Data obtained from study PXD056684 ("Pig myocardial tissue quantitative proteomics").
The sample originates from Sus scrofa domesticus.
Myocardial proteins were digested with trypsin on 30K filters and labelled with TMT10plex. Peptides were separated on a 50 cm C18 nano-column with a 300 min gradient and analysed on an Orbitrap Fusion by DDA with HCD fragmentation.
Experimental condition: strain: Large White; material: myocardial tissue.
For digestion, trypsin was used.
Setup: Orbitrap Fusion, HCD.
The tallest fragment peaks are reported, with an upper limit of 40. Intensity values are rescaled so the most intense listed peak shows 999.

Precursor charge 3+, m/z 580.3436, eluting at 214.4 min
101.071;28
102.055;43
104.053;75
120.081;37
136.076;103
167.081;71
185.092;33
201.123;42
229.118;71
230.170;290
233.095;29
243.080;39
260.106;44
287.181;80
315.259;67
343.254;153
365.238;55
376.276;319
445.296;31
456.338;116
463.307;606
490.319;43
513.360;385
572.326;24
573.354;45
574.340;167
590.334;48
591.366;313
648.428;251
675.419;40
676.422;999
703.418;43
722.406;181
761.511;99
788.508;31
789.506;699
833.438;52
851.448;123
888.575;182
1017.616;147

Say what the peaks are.
- 376.28: y1
- 463.31: y2
- 591.37: y3
- 722.41: y4
- 851.45: y5
- 343.25: b1
- 456.34: b2
- 513.36: b3
- 676.42: b4
- 789.51: b5
- 888.58: b6
- 1017.62: b7
- 445.30: y2-18
- 573.35: y3-18
- 287.18: y3-18^2
- 833.44: y5-18
- 315.26: a1
- 648.43: a4
- 761.51: a5
- 574.34: prec-18^3
- 201.12: int(VE-28)
- 229.12: int(VE)
- 260.11: int(MQ)
- 101.07: Q immonium
- 102.06: E immonium
- 104.05: M immonium
- 136.08: Y immonium
- 230.17: intact tag

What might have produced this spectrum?
[+229.1629]-ILGYIVEMQSK[+229.1629], probability 0.99

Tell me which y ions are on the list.
y1, y2, y3, y4 and y5.

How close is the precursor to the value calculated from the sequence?
m/z calculated: 580.3441. Resulting error: -0.9 ppm.

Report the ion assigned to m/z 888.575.
The peak at m/z 888.575 is assigned to b6, which represents the first 6 residues (ILGYIV), charge 1+.

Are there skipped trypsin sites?
Zero.